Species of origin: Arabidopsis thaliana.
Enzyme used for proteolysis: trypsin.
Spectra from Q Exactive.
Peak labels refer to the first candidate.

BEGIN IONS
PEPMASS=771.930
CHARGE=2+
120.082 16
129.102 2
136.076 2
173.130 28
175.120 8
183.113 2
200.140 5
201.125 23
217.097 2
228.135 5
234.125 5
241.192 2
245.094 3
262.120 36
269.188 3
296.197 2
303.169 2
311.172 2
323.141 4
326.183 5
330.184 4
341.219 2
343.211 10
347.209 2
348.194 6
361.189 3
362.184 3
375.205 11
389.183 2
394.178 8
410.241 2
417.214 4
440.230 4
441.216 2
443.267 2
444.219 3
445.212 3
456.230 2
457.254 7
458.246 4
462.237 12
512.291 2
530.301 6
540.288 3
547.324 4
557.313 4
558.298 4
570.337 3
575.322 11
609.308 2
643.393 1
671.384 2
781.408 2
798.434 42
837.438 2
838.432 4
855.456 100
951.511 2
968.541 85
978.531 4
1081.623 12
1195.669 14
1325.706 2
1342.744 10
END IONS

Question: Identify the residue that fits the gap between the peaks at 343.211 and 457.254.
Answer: Between the peaks lies a gap of 114.043, matching asparagine (N), for which the residue mass is 114.043.

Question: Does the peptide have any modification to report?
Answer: No.

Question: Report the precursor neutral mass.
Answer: The calculation (m/z − 1.00728) × 2 returns 1541.845 Da.

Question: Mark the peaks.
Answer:
120.08  F immonium
173.13  a2
175.12  y1
183.11  b2-H2O
200.14  internal-NI-CO
201.13  b2
228.14  internal-NI
234.13  internal-FN-CO
262.12  internal-FN
326.18  y3-NH3
330.18  b3-H2O
341.22  internal-NIL
343.21  y3
348.19  b3
361.19  internal-VFN
375.21  internal-FNI
440.23  y4-NH3
445.21  b4-NH3
456.23  internal-PMLN
457.25  y4
462.24  b4
547.32  a5
557.31  b5-H2O
558.30  b5-NH3
570.34  y5
575.32  b5
671.38  b6-NH3
781.41  y7-NH3
798.43  y7
838.43  y8-NH3
855.46  y8
951.51  y9-NH3
968.54  y9
1081.62  y10
1195.67  y11
1325.71  y12-NH3
1342.74  y12

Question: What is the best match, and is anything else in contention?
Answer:
1. TVFNILGPMLNPAR, firm

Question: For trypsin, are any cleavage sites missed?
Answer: None present.